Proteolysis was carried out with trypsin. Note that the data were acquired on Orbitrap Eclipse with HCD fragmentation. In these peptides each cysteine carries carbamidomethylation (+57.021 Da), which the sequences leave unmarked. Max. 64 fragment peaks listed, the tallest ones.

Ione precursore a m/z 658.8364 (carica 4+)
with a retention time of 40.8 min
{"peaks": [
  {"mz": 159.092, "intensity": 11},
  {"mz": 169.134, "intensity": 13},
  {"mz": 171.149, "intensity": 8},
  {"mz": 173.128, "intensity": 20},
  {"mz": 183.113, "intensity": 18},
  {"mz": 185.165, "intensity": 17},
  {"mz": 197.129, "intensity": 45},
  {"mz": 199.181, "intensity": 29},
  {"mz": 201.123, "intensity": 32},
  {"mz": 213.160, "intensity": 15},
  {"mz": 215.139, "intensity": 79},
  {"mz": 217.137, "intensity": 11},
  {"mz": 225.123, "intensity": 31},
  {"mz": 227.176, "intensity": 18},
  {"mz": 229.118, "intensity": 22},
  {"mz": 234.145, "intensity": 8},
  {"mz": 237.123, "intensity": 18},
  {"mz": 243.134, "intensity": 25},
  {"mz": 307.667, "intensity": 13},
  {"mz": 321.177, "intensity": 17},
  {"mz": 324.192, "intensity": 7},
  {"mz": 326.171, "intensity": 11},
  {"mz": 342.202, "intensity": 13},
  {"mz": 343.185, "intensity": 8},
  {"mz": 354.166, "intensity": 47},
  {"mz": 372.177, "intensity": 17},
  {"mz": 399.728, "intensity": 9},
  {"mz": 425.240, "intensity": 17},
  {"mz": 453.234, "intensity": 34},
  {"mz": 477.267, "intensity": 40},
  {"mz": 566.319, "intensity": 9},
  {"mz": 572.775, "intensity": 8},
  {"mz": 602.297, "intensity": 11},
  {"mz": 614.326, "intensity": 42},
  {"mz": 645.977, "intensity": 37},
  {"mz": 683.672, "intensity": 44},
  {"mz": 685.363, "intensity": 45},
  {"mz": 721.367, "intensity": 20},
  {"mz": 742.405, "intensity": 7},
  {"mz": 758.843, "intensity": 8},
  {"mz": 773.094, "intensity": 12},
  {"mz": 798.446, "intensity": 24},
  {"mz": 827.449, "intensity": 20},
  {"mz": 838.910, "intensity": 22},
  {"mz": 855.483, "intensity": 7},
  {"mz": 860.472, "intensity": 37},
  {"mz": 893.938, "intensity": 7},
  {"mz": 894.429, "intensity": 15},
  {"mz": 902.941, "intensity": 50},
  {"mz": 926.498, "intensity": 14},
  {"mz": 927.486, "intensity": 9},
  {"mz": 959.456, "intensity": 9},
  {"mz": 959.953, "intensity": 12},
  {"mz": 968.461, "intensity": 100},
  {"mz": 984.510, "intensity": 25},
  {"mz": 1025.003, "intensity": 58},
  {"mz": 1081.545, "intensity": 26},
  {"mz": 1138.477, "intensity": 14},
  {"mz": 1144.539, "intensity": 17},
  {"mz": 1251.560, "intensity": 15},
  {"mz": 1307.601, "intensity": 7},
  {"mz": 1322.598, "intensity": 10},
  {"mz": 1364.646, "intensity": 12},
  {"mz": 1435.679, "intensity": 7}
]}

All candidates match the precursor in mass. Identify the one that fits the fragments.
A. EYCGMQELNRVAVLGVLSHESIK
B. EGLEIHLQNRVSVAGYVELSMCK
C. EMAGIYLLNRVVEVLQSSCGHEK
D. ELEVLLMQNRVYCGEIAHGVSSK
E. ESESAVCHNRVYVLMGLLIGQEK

Option: D; peptide: ELEVLLMQNRVYCGEIAHGVSSK. Matched b and y fragment ions: 0 for A, 0 for B, 3 for C, 25 for D and 0 for E.

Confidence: confident, 99%
Peak identities:
234.15  y2
321.18  y3
477.27  y5
614.33  y6
307.67  y6^2+
685.36  y7
343.19  y7^2+
798.45  y8
399.73  y8^2+
927.49  y9
984.51  y10
1144.54  y11
572.78  y11^2+
1307.60  y12
838.91  y15^2+
902.94  y16^2+
602.30  y16^3+
968.46  y17^2+
645.98  y17^3+
1025.00  y18^2+
683.67  y18^3+
1081.55  y19^2+
721.37  y19^3+
243.13  b2
372.18  b3
893.94  y16-H2O^2+
894.43  y16-NH3^2+
959.46  y17-H2O^2+
959.95  y17-NH3^2+
225.12  b2-H2O
354.17  b3-H2O
453.23  b4-H2O
566.32  b5-H2O
215.14  a2
185.17  int VL-CO
199.18  int LL-CO
201.12  int EV-CO
213.16  int VL
227.18  int LL
229.12  int EV
324.19  int LEV-H2O
342.20  int LEV